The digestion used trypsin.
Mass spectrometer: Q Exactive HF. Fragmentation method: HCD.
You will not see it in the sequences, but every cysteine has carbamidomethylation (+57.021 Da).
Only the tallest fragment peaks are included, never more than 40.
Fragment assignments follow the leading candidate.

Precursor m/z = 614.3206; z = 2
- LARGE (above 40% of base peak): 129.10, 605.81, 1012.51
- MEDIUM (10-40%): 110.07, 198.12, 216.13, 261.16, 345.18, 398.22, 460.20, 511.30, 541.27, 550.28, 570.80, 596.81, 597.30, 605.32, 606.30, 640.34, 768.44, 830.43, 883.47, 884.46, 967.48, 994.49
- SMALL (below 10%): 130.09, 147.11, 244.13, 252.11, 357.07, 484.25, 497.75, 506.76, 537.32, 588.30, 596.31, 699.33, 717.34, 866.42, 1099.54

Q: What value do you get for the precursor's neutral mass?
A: Computed: 1226.627 Da. Method: (m/z − 1.00728) × 2.

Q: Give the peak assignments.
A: 110.07 (Imm-H); 129.10 (y1-18); 130.09 (y1-17); 147.11 (y1); 198.12 (b2-18); 216.13 (b2); 244.13 (y2-17); 252.11 (int(HN)); 261.16 (y2); 345.18 (b3); 398.22 (y3); 460.20 (b4); 497.75 (y8-18^2); 506.76 (y8^2); 511.30 (y4); 541.27 (b9^2); 570.80 (y9^2); 588.30 (b5); 605.32 (parent-18^2); 605.81 (parent-17^2); 640.34 (y5); 699.33 (b6-18); 717.34 (b6); 768.44 (y6); 830.43 (b7); 883.47 (y7); 967.48 (b8); 994.49 (y8-18); 1012.51 (y8)

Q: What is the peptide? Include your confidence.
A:
1. SKEDKEIHNK (secure)